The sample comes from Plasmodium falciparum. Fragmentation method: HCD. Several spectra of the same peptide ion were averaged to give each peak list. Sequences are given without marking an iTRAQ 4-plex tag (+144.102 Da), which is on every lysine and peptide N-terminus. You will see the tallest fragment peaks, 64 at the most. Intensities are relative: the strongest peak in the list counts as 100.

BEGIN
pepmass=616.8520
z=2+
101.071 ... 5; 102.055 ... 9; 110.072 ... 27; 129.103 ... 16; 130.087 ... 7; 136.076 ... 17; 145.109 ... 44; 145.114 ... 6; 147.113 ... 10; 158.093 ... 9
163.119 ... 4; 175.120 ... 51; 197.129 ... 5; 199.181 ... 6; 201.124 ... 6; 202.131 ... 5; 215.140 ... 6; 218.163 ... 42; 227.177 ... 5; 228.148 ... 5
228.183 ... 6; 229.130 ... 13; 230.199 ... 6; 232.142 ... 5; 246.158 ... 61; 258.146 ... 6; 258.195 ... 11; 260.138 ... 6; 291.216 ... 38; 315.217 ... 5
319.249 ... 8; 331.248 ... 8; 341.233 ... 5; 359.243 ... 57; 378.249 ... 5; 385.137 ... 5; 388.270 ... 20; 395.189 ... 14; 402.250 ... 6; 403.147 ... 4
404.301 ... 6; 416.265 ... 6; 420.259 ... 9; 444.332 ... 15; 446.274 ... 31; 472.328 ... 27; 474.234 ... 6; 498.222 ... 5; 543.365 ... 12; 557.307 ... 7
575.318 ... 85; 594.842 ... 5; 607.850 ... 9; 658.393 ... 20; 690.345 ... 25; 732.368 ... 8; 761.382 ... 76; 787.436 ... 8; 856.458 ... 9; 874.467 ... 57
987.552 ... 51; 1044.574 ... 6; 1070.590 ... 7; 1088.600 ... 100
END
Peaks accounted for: 575.318 is y5; 761.382 is y7; 246.158 is b1; 874.467 is b7; 359.243 is b2; 987.552 is b8; 175.120 is y1; 145.109 is cleaved tag; 218.163 is a1; 446.274 is y4; 472.328 is b3; 690.345 is y6; 658.393 is b5; 444.332 is a3; 229.130 is y2-NH3; 543.365 is b4; 158.093 is y1-NH3; 607.850 is p-H2O^2+; 102.055 is E immonium; 856.458 is b7-H2O; 331.248 is a2; 787.436 is b6; 557.307 is y5-H2O; 199.181 is int(LI-CO); 201.124 is int(SI); 228.148 is y2-H2O; 227.177 is int(LI); 341.233 is b2-H2O; 403.147 is int(ADES)
First choice: TLIADESIAR (confidence 99%)
Modifications: only the fixed ones
Formula: C50[13C]3H93N14[15N]O18
Theoretical neutral mass: 1231.6894 Da